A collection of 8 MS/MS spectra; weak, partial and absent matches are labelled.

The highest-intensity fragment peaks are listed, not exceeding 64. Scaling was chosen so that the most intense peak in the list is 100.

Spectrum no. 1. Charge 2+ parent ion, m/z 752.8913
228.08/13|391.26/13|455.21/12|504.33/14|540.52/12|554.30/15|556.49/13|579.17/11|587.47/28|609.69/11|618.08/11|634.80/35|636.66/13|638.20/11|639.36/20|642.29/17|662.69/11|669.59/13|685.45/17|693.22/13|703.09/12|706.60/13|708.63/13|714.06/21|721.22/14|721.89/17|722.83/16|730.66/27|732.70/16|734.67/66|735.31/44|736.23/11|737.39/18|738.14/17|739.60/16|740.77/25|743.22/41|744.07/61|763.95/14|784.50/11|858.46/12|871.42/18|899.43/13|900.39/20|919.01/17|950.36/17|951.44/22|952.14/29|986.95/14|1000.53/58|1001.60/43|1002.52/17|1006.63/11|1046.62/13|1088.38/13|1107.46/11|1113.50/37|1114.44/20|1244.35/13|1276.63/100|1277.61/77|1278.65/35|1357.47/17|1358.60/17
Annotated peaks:
554.30  y4+
784.50  y6+
899.43  y7+
1000.53  y8+
1113.50  y9+
1276.63  y10+
703.09  y11++
228.08  b2+
391.26  b3+
504.33  b4+
950.36  b8+
1357.47  b11+
743.22  precursor-H2O++
1001.60  y8+ isotope
1114.44  y9+ isotope
1277.61  y10+ isotope
1358.60  b11+ isotope
Shortlist:
  VQYLTDTEFFIK via the M+1 peak	99%

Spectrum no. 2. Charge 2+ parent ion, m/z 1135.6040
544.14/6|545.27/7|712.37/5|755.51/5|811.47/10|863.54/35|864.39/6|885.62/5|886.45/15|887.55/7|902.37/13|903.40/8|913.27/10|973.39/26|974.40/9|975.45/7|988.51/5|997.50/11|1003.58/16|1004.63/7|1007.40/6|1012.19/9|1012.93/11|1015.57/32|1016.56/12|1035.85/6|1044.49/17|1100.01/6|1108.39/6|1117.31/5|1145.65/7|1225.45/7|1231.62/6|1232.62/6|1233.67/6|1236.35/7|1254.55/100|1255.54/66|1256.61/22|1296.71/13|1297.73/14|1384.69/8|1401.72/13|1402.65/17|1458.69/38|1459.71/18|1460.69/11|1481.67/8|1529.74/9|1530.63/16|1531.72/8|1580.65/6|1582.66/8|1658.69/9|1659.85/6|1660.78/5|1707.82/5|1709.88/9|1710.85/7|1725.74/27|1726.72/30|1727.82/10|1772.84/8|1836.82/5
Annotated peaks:
886.45  y8+
973.39  y9+
1044.49  y10+
1254.55  y12+
1401.72  y13+
1458.69  y14+
1529.74  y15+
1658.69  y16+
811.47  b8+
1015.57  b10+
1296.71  b13+
1710.85  b17+
1384.69  y13-NH3+
997.50  b10-H2O+
712.37  a7+
887.55  y8+ isotope
974.40  y9+ isotope
1016.56  b10+ isotope
1255.54  y12+ isotope
1459.71  y14+ isotope
1659.85  y16+ isotope
Shortlist:
  LGVDIIEAGFPIASPDDLEAVK via the M+1 peak	90%

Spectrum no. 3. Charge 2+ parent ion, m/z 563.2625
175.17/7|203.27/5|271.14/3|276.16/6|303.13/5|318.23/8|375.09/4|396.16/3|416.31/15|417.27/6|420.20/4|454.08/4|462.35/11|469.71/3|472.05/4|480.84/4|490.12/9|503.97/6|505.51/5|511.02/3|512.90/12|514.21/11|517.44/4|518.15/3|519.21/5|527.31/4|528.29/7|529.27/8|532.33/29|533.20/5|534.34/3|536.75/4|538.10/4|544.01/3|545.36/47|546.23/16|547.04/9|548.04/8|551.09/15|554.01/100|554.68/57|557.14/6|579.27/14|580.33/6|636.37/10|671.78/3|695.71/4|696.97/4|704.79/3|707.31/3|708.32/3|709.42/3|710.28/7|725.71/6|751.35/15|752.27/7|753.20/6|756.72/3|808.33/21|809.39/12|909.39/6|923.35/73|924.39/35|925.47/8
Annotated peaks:
303.13  y2+
416.31  y3+
579.27  y4+
636.37  y5+
751.35  y6+
808.33  y7+
923.35  y8+
462.35  y8++
512.90  y9++
318.23  b3+
375.09  b4+
490.12  b5+
710.28  b7+
472.05  b5-H2O+
529.27  b6-H2O+
519.21  a6+
554.01  precursor-H2O++
580.33  y4+ isotope
752.27  y6+ isotope
809.39  y7+ isotope
924.39  y8+ isotope
Shortlist:
  TTDGN[+0.9840]GYLQR	99%

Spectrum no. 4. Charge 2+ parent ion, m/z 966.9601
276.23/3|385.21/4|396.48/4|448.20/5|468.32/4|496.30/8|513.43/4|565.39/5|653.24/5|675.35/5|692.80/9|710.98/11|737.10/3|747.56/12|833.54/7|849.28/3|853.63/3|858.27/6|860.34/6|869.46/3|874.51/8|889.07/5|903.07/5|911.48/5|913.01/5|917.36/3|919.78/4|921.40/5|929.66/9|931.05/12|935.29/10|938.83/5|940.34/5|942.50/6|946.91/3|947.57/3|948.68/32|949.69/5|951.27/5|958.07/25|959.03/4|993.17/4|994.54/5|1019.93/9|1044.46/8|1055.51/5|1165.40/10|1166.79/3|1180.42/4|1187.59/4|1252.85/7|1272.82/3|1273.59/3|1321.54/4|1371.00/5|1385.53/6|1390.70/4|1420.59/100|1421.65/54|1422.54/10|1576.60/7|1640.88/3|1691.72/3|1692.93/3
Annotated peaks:
276.23  y2+
448.20  y4+
747.56  y7+
1165.40  y11+
1420.59  y14+
710.98  y14++
1576.60  y16+
1691.72  y17+
903.07  y18++
869.46  b9+
496.30  b5-NH3+
942.50  a10+
958.07  precursor-H2O++
1421.65  y14+ isotope
Shortlist:
  QLN[+0.9840]GVPASTTTDLADGDTR	95%

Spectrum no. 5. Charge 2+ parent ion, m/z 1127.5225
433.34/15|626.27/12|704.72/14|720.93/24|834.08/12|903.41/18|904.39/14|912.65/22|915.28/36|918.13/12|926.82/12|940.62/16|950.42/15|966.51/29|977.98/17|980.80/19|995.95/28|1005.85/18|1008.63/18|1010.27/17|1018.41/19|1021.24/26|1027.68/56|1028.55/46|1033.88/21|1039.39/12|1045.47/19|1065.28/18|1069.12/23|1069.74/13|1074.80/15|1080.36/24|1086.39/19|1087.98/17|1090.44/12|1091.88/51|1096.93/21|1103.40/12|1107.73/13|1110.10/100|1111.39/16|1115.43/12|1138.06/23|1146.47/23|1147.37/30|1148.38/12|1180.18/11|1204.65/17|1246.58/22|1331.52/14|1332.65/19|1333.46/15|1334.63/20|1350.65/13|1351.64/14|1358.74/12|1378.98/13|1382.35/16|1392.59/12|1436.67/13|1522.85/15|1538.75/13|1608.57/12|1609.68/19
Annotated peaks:
1018.41  y10+
1147.37  y11+
1246.58  y12+
1609.68  y15+
1027.68  y19++
1008.63  b9+
1351.64  b12+
1334.63  b12-NH3+
903.41  y9+ or b8-H2O+
1148.38  y11+ isotope
Shortlist:
  EAPSFLFESVEN[+0.9840]GETGNNVGR	15%
  EAPSFLFESVENGETGN[+0.9840]NVGR	5%
  EAPSFLFESVENGETGNN[+0.9840]VGR	5%
  other	75%

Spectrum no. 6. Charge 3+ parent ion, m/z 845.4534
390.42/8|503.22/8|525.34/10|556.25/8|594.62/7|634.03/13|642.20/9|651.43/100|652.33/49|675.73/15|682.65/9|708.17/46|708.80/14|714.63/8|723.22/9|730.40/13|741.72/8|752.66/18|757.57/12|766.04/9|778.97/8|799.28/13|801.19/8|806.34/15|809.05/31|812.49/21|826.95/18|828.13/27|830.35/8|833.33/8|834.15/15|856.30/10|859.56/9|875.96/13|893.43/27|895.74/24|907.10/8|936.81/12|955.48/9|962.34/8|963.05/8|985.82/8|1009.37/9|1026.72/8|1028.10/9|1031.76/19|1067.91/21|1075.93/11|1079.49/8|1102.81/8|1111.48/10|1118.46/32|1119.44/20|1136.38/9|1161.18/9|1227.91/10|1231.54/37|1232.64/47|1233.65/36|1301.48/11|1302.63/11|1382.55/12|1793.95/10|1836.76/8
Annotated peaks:
503.22  y4+
1301.48  y11+
651.43  y11++
708.17  y12++
893.43  y16++
1031.76  y18++
1136.38  y20++
634.03  b5+
834.15  b7+
1118.46  b10+
1231.54  b11+
828.13  b15++
642.20  y11-H2O++
806.34  a7+
1119.44  b10+ isotope
1302.63  y11+ isotope
Shortlist:
  FLPIYLSNGILPNDPFEVLDQK via the M+2 peak	90%

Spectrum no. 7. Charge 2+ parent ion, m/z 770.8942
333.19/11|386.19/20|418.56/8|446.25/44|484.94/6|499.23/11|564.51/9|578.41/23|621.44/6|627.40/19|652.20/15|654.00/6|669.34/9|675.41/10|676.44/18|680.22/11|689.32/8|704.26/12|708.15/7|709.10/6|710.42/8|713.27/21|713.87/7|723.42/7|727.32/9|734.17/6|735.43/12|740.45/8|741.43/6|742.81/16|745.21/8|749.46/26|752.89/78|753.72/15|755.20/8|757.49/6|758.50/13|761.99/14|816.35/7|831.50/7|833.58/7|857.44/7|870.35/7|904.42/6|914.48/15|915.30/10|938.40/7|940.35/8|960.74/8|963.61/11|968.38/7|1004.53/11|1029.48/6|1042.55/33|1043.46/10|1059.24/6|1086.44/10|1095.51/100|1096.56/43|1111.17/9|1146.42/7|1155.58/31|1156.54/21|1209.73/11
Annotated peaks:
386.19  y3+
499.23  y4+
627.40  y5+
1095.51  y10+
333.19  b3+
446.25  b4+
914.48  b9+
1042.55  b10+
1155.58  b11+
669.34  b7-H2O+
761.99  precursor-H2O++
915.30  b9+ isotope
1043.46  b10+ isotope
1096.56  y10+ isotope
1156.54  b11+ isotope
Shortlist:
  QGFLPGSQVQIFGY	70%
  other	30%

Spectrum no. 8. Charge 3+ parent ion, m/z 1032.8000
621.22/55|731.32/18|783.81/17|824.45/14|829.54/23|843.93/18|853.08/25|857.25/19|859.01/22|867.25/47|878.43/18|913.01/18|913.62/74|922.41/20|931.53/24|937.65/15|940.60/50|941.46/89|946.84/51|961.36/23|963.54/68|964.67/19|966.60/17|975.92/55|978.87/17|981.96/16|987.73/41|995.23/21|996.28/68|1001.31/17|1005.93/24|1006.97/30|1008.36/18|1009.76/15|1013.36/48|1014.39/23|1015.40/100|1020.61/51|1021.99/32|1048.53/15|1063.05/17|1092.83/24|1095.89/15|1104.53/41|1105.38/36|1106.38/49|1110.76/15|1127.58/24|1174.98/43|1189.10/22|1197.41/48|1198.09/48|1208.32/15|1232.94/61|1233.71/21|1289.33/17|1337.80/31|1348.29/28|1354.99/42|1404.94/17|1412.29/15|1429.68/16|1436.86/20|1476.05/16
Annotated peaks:
731.32  y7+
931.53  y9+
1104.53  y20++
1197.41  y22++
1232.94  y23++
1354.99  y25++
Shortlist:
  EEEDEAGEEEEELTVHHTASIGDVEALK via the M+1 peak	80%
  other	20%

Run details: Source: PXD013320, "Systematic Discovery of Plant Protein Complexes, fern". Taxon: Ceratopteris richardii. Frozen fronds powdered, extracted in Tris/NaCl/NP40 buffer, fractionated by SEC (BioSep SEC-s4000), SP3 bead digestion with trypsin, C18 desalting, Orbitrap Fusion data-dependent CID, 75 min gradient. Protein cleavage by trypsin. Analysis was carried out on Orbitrap Fusion. Fragment tolerance: 0.5 m/z.